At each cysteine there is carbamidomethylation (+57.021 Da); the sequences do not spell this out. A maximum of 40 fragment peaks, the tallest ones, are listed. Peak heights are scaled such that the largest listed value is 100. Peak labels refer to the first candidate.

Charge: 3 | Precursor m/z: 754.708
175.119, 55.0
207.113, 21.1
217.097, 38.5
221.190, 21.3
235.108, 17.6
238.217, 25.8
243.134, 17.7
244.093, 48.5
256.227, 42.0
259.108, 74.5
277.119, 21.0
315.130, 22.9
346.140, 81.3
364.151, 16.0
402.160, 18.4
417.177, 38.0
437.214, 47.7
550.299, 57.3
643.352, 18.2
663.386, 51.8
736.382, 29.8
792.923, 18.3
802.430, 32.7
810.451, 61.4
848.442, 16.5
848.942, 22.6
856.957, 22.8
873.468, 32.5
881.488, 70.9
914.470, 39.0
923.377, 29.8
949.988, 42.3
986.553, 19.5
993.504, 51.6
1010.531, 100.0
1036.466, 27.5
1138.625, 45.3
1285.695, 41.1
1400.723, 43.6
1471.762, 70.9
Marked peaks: y8 at 1010.531, b3-H2O at 346.140, b2-H2O at 259.108, y7 at 881.488, y12 at 1471.762, y6 at 810.451, y4 at 550.299, y1 at 175.119, y5 at 663.386, y17²⁺ at 993.504, internal DQ at 244.093, y3 at 437.214, y9 at 1138.625, y11 at 1400.723, y16²⁺ at 949.988, y10 at 1285.695, y15²⁺ at 914.470, internal FS-H2O at 217.097, b4-H2O at 417.177, y12²⁺ at 736.382, internal ADQ at 315.130, y14²⁺ at 856.957, y14-NH3²⁺+i at 848.942, internal FS-CO at 207.113, b2 at 277.119, internal SADQ at 402.160, y13²⁺ at 792.923, y10²⁺ at 643.352, internal FS at 235.108, y14-NH3²⁺ at 848.442, b3 at 364.151
Assignment: (+42.01)-SFSADQIADFKEAFLLFDR
Estimated probability: 99%
Intensity explained: 84%; Precursor neutral mass: 2261.102 Da
Likely also present: QFEM(+15.99)EELILELAAQVLEDK, 3+, precursor 755.38. Ions: y7 at 802.430, y8 at 873.468, b7 at 923.377, y9 at 986.553, b8 at 1036.466

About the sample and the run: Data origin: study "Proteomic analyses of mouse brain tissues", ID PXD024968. Species: Mus musculus. For digestion, trypsin was used. Tandem mass spectra were obtained on Q Exactive HF by means of HCD fragmentation.